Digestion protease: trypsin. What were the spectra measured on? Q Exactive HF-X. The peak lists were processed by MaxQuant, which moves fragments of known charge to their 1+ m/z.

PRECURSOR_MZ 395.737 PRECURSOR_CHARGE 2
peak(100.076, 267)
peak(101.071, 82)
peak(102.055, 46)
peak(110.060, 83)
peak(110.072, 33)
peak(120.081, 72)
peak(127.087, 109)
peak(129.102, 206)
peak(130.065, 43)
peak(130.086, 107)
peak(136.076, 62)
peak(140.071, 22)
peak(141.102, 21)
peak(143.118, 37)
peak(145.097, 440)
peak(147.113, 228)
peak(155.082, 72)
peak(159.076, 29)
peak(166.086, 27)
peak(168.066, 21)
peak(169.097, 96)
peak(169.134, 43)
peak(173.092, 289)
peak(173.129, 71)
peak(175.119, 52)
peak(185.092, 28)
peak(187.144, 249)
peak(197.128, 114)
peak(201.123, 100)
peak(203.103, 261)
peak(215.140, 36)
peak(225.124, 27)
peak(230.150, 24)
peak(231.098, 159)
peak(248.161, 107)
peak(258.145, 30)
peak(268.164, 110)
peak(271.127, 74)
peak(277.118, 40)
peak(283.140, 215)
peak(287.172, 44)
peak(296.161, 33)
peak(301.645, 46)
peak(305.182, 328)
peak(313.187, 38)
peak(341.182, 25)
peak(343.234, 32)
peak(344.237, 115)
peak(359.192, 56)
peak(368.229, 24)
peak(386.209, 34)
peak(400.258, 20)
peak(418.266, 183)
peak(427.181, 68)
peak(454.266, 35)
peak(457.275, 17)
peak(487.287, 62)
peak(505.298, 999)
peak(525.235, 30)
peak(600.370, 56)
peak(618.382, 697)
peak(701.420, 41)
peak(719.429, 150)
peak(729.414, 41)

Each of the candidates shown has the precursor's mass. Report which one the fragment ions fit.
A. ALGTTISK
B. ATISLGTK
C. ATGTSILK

Candidate B: ATISLGTK. Ion matches (b and y): 2 for A, 8 for B and 4 for C.

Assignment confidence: confident, 99%
What each peak is:
m/z 505.298: y5
m/z 618.382: y6
m/z 145.097: a2
m/z 305.182: y3
m/z 173.092: b2
m/z 187.144: int(TI-CO)
m/z 147.113: y1
m/z 129.102: y1-H2O
m/z 418.266: y4
m/z 719.429: y7
m/z 197.128: int(TI-H2O)
m/z 268.164: b3-H2O
m/z 248.161: y2
m/z 130.086: y1-NH3
m/z 201.123: y4-NH3++
m/z 155.082: b2-H2O
m/z 487.287: y5-H2O
m/z 600.370: y6-H2O
m/z 359.192: int(SLGT)
m/z 287.172: y3-H2O
m/z 701.420: y7-H2O
m/z 215.140: int(TI)
m/z 258.145: int(SLG)
m/z 159.076: int(GT)
m/z 230.150: y2-H2O
m/z 400.258: y4-H2O